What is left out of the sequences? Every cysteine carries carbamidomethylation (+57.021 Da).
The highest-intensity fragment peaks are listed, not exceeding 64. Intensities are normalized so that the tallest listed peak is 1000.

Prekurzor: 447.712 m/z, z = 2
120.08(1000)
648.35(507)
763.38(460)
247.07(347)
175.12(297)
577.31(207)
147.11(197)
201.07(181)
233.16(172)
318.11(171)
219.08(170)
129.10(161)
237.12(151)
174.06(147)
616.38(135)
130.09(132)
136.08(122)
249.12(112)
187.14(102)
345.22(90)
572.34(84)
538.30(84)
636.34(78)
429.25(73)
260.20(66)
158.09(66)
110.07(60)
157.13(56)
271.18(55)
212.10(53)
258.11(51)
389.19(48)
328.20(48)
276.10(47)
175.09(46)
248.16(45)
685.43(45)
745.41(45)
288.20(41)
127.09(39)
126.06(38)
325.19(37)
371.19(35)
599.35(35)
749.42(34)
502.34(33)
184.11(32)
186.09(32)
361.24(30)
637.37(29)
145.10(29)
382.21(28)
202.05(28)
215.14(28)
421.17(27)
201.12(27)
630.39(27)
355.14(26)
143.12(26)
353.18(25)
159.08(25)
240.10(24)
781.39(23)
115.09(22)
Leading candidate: MDAMTGLR (0.99)
Molecular formula: C35H63N11O12S2 | Calculated monoisotopic mass: 893.4099 Da | Bond coverage: 6 of 7 | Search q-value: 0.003 | Precursor neutral mass: 893.409 Da
Labelled peaks: 158.09 [y1-17], 175.12 [y1], 219.08 [a2], 247.07 [b2], 271.18 [y2-17], 288.20 [y2], 318.11 [b3], 328.20 [y3-17], 345.22 [y3], 429.25 [y4-17], 577.31 [y5], 648.35 [y6], 763.38 [y7]

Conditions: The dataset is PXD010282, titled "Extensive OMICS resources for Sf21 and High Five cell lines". Species listed for the study: Spodoptera frugiperda and Trichoplusia ni. Sample details: strain: Sf21; material: cells; extract: tryptic peptides, high pH reversed-phase prefractionated; method: MaxQuant Andromeda peak list, HCD FTMS. Digestion of the proteins employed trypsin. The software merged each recognised isotope cluster into one peak at charge 1.